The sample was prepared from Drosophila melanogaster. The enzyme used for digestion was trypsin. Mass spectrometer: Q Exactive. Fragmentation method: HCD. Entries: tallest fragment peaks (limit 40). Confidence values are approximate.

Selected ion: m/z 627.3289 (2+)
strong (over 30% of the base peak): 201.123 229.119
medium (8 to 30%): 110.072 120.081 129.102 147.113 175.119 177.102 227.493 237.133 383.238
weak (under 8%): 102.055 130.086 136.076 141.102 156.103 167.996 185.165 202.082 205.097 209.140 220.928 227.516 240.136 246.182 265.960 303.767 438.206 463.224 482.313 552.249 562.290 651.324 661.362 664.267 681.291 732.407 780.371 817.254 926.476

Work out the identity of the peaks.
Imm-E at 102.055 | Imm-H at 110.072 | y1-H2O at 129.102 | y1-NH3 at 130.086 | y1 at 147.113 | a2 at 201.123 | int(NS) at 202.082 | int(VH-CO) at 209.140 | b2 at 229.119 | int(VH) at 237.133 | y2 at 246.182 | y3 at 383.238 | y4 at 482.313 | y8 at 926.476

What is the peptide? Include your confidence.
- DLVENSNVHVK 0.99

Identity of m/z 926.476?
Identity of m/z 926.476: y8 - the last 8 residues (ENSNVHVK), charge 1+.